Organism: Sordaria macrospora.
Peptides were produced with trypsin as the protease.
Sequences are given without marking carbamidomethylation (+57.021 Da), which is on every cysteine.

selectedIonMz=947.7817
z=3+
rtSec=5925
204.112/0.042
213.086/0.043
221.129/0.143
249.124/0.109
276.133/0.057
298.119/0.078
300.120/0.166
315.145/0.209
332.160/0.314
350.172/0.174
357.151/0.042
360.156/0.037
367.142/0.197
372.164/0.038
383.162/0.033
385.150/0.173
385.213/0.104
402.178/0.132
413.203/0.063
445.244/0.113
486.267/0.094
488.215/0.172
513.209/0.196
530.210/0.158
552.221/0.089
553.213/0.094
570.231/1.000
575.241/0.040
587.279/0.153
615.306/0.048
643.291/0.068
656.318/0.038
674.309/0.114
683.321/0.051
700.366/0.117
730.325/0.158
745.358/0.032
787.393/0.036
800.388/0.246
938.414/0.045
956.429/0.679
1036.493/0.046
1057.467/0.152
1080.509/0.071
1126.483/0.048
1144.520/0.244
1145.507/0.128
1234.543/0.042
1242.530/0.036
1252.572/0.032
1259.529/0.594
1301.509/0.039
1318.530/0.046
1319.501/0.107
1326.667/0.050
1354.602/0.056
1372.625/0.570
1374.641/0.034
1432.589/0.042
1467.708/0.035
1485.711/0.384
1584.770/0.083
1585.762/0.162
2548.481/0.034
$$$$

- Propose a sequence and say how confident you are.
  [Gln->pyro-Glu]-QSWQGLSPDFQVLLDSTPEDETHTK
Estimated probability: 99%

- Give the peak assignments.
  213.09 = int(PD), 276.13 = int(FQ), 300.12 = int(SPD), 315.15 = int(WQ), 357.15 = a3, 360.16 = int(PDF), 367.14 = b3-H2O, 372.16 = int(WQG), 385.15 = b3, 385.21 = y3, 402.18 = int(SWQ), 413.20 = int(LSPD), 486.27 = y4, 488.22 = int(PDFQ), 513.21 = b4, 552.22 = b5-H2O, 553.21 = b5-NH3, 570.23 = b5, 587.28 = int(PDFQV), 615.31 = y5, 683.32 = b6, 700.37 = int(PDFQVL), 730.33 = y6, 938.41 = y8-H2O, 956.43 = y8, 1036.49 = y18(2+), 1057.47 = y9, 1126.48 = y10-H2O, 1144.52 = y10, 1242.53 = y11-NH3, 1259.53 = y11, 1354.60 = y12-H2O, 1372.63 = y12, 1467.71 = y13-H2O, 1485.71 = y13, 1584.77 = y14

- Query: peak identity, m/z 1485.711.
  m/z 1485.711: y13, the last 13 residues (LLDSTPEDETHTK), charge 1+.